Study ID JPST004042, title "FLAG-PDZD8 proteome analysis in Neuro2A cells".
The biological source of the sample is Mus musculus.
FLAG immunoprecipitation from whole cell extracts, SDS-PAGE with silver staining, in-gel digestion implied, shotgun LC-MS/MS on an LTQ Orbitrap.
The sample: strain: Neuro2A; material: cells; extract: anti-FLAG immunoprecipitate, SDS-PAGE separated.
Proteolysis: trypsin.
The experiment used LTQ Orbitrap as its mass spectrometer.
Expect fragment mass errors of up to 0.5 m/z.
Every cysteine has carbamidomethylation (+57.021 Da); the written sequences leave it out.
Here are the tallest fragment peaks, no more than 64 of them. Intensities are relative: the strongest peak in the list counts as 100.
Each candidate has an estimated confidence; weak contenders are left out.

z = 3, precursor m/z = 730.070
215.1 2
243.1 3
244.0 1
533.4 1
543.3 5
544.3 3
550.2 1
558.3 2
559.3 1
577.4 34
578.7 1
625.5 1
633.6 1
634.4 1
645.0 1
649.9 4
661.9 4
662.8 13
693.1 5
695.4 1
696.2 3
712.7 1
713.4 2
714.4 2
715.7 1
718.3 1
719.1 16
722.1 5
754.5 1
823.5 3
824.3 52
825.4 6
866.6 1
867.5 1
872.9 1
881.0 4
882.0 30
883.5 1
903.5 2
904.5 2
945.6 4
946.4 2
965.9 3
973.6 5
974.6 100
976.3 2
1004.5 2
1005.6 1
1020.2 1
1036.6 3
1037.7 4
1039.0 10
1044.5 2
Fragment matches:
661.9 → y12++
823.5 → y15++
881.0 → y16++
973.6 → y18++
543.3 → b5
1036.6 → b10
1037.7 → y9-H2O
Candidate peptides:
1. LEGQDPLLGLPPRVEIEANK [90%]
Modified residues: none; Molecular formula: C97H162N26O31; Intensity explained: 8%; Cleavages seen: 5 of 19; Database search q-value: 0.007; Protein match: PDZ domain-containing protein 8 (Pdzd8, B9EJ80)